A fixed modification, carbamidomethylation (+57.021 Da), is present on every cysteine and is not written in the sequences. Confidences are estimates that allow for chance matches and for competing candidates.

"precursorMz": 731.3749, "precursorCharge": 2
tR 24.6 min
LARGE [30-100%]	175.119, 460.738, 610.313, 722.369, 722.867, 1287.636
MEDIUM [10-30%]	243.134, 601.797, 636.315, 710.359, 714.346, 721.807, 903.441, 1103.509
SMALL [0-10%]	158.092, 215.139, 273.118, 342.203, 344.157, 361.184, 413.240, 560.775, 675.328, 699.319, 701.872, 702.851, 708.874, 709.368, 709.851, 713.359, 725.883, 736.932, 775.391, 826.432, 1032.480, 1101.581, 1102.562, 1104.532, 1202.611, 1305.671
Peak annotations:
mz,ion
175.119,y1 +R
361.184,y3 +AD
636.315,y5 +FQ
460.738,y7^2+ +QR
560.775,y9^2+ +AE
610.313,y10^2+ +V
243.134,b2 +LE
342.203,b3 +V
413.240,b4 +A
826.432,b7 +EQR
1101.581,b9 +FQ
1287.636,b11 +AD
158.092,y1-NH3
273.118,y2-NH3
344.157,y3-NH3
775.391,y6-NH3
903.441,y7-NH3
1032.480,y8-NH3
601.797,y10-NH3^2+
215.139,a2
722.369,prec-H2O^2+
722.867,prec-NH3^2+
Candidates:
1. LEVAEQRFQADR (confidence 0.99)
Mods: none; Formula: C62H100N20O21; Monoisotopic mass: 1460.7372 Da; Matched intensity: 80%; Neutral mass: 1460.735 Da; Order not shown by the fragments: L1-E2, Q6-R7, F8-Q9, A10-D11

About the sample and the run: Recorded for this sample: run type: standard. Fragment ions were generated by HCD. The sample consists of synthetic peptides.